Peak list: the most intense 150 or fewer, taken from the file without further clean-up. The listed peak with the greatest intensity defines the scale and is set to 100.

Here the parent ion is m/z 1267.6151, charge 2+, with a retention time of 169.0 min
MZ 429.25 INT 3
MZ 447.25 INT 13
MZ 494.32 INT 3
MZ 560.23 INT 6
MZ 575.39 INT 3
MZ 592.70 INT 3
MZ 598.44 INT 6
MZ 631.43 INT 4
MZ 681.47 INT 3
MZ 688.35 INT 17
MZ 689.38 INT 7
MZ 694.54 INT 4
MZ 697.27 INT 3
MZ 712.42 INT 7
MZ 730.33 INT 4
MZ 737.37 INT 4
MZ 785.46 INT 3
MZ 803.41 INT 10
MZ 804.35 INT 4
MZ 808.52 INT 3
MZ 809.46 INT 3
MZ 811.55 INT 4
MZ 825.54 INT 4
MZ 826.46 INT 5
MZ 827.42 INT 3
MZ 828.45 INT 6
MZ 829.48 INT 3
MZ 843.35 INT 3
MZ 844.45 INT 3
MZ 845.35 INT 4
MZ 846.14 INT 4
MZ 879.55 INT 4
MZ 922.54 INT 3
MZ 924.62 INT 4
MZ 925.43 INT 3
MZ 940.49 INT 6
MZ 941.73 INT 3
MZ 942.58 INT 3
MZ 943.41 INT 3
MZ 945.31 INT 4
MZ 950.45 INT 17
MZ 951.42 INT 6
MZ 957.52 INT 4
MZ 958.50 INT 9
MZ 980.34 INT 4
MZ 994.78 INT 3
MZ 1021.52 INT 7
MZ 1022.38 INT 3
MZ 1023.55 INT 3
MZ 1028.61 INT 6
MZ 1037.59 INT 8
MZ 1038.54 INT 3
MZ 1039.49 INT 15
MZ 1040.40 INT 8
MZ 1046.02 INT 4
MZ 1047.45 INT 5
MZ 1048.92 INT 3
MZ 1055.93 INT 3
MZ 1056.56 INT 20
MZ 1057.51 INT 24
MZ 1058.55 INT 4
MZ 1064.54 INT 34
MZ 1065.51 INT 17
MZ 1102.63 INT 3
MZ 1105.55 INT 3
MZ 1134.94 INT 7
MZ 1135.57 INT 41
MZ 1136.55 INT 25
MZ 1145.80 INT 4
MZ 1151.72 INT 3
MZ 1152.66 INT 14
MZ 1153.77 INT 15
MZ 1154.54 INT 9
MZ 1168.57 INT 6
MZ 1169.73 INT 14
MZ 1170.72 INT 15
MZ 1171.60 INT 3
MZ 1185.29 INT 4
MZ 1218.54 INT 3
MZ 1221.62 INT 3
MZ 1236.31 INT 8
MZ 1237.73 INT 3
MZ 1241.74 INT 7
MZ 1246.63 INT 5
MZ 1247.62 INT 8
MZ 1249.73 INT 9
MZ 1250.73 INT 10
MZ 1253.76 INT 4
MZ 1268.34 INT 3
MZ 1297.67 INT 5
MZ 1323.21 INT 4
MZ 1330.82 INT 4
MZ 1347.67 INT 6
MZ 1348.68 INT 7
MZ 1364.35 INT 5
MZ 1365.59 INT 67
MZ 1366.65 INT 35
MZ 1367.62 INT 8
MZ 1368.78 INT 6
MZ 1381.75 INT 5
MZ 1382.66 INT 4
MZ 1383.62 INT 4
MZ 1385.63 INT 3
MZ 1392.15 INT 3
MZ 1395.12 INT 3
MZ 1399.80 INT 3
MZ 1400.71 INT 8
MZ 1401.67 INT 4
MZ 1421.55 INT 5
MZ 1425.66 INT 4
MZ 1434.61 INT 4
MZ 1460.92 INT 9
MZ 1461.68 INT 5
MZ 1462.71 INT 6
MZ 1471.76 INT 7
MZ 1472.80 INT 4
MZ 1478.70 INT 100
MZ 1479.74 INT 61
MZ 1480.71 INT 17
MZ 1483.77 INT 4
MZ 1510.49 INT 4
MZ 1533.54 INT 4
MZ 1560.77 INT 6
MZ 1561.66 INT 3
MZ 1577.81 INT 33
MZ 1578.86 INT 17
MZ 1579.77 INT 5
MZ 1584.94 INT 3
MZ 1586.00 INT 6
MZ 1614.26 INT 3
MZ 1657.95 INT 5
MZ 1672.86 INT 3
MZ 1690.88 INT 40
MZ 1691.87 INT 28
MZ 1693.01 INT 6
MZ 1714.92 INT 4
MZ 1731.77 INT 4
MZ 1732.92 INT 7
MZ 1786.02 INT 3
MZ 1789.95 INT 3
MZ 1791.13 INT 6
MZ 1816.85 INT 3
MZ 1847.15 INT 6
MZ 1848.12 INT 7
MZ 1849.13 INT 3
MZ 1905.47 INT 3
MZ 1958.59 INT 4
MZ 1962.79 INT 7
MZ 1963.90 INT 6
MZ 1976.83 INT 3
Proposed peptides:
#1 DISEENGVLVLTEANFDGAIADNK (secure, 99%)
Monoisotopic mass: 2533.2184 Da | Precursor mass error: -1.1 ppm | Share of listed intensity explained: 58% | Cleavage: one end was not made by the enzyme | Order not fixed by the main ion series: D1-I2, S3-G7, T12-E13, D17-G18, A21-K24
Peaks accounted for: 429.25 y4-H2O, 447.25 y4, 560.23 y5, 631.43 y6, 688.35 b6 or y7, 803.41 y8, 804.35 y8 isotope, 826.46 b8-H2O, 940.49 b9-NH3, 950.45 y9, 951.42 y9 isotope, 957.52 b9, 1028.61 a10, 1039.49 b10-NH3, 1040.40 b10-NH3 isotope, 1056.56 b10, 1064.54 y10, 1065.51 y10 isotope, 1135.57 y11, 1136.55 y11 isotope, 1151.72 b11-H2O, 1152.66 b11-NH3, 1153.77 y22++, 1169.73 b11, 1246.63 y12-H2O, 1247.62 y12-NH3, 1347.67 y13-H2O, 1365.59 y13, 1366.65 y13 isotope, 1381.75 b13-H2O, 1399.80 b13, 1478.70 y14, 1479.74 y14 isotope, 1560.77 y15-NH3, 1561.66 y15-NH3 isotope, 1577.81 y15, 1578.86 y15 isotope, 1584.94 b15, 1672.86 y16-H2O, 1690.88 y16, 1691.87 y16 isotope, 1714.92 b16-NH3, 1789.95 y17

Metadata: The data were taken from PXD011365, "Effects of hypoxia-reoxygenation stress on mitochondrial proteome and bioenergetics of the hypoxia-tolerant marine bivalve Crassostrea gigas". The sample material stems from Magallana gigas. Conditions of this sample: material: gill mitochondria; extract: phosphoprotein-enriched mitochondrial proteins. Enzyme: trypsin. Fragmentation used: CID. Expect fragment mass errors of up to 0.5 m/z.